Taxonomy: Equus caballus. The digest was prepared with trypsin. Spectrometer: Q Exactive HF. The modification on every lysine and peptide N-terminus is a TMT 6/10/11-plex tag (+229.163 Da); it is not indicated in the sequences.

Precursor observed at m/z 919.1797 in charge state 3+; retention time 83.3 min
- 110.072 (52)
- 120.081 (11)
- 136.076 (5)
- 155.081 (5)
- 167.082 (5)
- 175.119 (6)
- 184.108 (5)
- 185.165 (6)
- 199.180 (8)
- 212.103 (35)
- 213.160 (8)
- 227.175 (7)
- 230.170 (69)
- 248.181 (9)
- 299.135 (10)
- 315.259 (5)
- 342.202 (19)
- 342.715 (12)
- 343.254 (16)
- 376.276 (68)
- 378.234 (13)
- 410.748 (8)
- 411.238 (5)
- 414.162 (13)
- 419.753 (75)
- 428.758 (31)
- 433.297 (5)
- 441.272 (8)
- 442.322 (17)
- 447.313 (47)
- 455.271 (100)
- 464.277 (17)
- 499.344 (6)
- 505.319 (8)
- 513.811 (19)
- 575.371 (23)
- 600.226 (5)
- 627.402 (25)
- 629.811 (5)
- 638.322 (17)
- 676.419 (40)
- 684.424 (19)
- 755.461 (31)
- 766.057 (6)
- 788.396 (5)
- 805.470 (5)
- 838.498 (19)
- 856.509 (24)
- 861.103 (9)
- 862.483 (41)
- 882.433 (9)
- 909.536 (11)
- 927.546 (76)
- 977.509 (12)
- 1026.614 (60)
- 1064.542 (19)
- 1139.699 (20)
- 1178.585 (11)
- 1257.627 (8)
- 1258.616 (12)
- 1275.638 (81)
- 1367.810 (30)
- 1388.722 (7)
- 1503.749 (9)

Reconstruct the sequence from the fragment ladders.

Taking the precursor at m/z 919.1797 with its charge of 3+, we get a neutral mass of 2754.517 Da.

Reading the y ions from the C-terminus, with water plus a proton (19.018) as the start:
y1 376.276: +357.258 = K(+229.16)
y2 447.313: +71.037 = A
y3 575.371: +128.058 = Q
y4 676.419: +101.048 = T
y 862.483: +186.064 = possibly W, or A + D, or E + G (order not shown)
y 977.509: +115.026 = D
y 1064.542: +87.033 = S
y 1178.585: +114.043 = N
y 1275.638: +97.053 = P
y 1388.722: +113.084 = L/I
y 1503.749: +115.027 = D
Remainder from the last y ion to MH+: 1251.78 = residues left unassigned

Beginning at a proton (1.007), read the b ions from the N-terminus:
b1 343.254: +342.247 = L/I with the terminal +229.16
b2 442.322: +99.068 = V
b3 499.344: +57.022 = G
b4 627.402: +128.058 = Q
b5 684.424: +57.022 = G
b6 755.461: +71.037 = A
b7 856.509: +101.048 = T
b8 927.546: +71.037 = A
b9 1026.614: +99.068 = V
b10 1139.699: +113.085 = L/I
b12 1367.810: +228.111 = possibly D + L/I, or E + V, or M + P (order not shown)

b 1139.699 plus y 1503.749 differs from the neutral mass plus two protons by 113.08 = L/I

These singly charged ions give only part of the sequence: LVGQGATAVLLDLPNSD(186.064 Da)TQAK. L is written for L/I.

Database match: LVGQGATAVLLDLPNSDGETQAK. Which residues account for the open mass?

Gap 186.064 -> GE (186.064)
The whole peptide comes to 2754.517 Da, against 2754.517 measured.

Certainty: 0.99
Assignments:
- y10, 1275.638
- b8, 927.546
- whole tag, 230.170
- y1, 376.276
- b9, 1026.614
- y2, 447.313
- y6, 862.483
- y4, 676.419
- internal PN, 212.103
- b6, 755.461
- b12, 1367.810
- b4, 627.402
- b7, 856.509
- y3, 575.371
- b10, 1139.699
- b5, 684.424
- y8, 1064.542
- internal LLD, 342.202
- b7-H2O, 838.498
- y10²⁺, 638.322
- b2, 442.322
- b1, 343.254
- internal PNSD, 414.162
- y10-NH3, 1258.616
- y7, 977.509
- b8-H2O, 909.536
- y9, 1178.585
- internal PNS, 299.135
- y12, 1503.749
- internal VL, 213.160
- y10-H2O, 1257.627
- internal VLLD, 441.272
- internal LL-CO, 199.180
- internal LL, 227.175
- y11, 1388.722
- b3, 499.344
- internal VL-CO, 185.165
- internal PNSDGE, 600.226
- y10-NH3²⁺, 629.811
- internal PN-CO, 184.108
- a1, 315.259